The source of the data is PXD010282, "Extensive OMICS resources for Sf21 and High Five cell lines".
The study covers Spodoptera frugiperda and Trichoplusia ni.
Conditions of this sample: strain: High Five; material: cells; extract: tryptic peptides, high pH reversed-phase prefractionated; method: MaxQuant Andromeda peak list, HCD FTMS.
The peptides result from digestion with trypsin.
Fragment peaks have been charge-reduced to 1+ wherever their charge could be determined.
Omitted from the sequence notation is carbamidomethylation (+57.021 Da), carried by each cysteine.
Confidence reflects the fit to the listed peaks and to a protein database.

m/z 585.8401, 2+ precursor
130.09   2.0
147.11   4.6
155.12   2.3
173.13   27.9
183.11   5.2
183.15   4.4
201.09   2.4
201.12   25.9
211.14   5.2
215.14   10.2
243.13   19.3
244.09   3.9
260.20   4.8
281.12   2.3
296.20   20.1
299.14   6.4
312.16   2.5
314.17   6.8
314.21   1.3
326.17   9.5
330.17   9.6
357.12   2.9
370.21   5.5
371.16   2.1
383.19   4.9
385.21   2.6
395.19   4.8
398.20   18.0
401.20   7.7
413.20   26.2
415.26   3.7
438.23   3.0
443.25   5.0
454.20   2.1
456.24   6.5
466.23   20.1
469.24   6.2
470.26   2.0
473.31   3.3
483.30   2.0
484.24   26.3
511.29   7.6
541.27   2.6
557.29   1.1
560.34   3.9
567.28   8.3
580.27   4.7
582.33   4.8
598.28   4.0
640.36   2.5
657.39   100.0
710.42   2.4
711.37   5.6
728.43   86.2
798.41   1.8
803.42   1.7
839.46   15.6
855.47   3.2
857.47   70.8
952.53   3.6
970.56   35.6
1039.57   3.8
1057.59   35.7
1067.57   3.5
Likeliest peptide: LSLEAPSNVIK, confident, 99%
Mods: none | Theoretical neutral mass: 1169.6656 Da | Mass error: +0.0 ppm | Matched intensity: 75% | Bond coverage: 9 of 10 | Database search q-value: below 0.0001 | Order not shown by the fragments: N8-V9
Interpreted peaks:
  147.11 y1
  260.20 y2
  473.31 y4
  560.34 y5
  657.39 y6
  728.43 y7
  857.47 y8
  970.56 y9
  1057.59 y10
  201.12 b2
  314.21 b3
  443.25 b4
  130.09 y1-NH3
  640.36 y6-NH3
  710.42 y7-H2O
  839.46 y8-H2O
  1039.57 y10-H2O
  183.11 b2-H2O
  296.20 b3-H2O
  173.13 a2
  415.26 a4
  201.09 internal-EA
  215.14 internal-LE-CO
  243.13 internal-LE
  281.12 internal-PSN-H2O
  299.14 internal-PSN
  312.16 internal-SLE-H2O
  314.17 internal-LEA
  330.17 internal-SLE
  398.20 internal-PSNV
  401.20 internal-SLEA
  511.29 internal-PSNVI